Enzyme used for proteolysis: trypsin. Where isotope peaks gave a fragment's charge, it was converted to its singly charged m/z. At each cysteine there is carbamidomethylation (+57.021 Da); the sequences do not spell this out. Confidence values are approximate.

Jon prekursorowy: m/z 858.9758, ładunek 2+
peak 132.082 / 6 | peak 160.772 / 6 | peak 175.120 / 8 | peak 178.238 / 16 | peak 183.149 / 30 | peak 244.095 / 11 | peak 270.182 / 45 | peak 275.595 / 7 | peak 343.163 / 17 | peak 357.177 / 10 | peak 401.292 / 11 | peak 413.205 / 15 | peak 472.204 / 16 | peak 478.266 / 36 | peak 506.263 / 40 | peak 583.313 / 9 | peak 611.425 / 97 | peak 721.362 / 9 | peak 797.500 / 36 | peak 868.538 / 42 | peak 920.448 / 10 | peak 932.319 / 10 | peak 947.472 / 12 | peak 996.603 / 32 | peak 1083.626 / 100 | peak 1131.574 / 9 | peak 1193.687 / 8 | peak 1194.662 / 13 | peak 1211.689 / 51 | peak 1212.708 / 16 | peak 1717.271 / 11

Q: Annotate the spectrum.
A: y1 +R 175.120 | y3 +LL 401.292 | y5 +PI 611.425 | y6 +W 797.500 | y7 +A 868.538 | y8 +Q 996.603 | y9 +S 1083.626 | y10 +Q 1211.689 | b5 506.263 | b7 +QS 721.362 | b9 +QA 920.448 | y10-H2O 1193.687 | y10-NH3 1194.662 | a5 478.266

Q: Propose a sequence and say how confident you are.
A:
1. [Gln->pyro-Glu]-QPSPIQSQAWPILLR, 99%

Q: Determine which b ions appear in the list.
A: b5, b7 and b9.

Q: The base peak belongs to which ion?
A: Peak m/z 1083.626 -> y9: the last 9 residues (SQAWPILLR), charge 1+.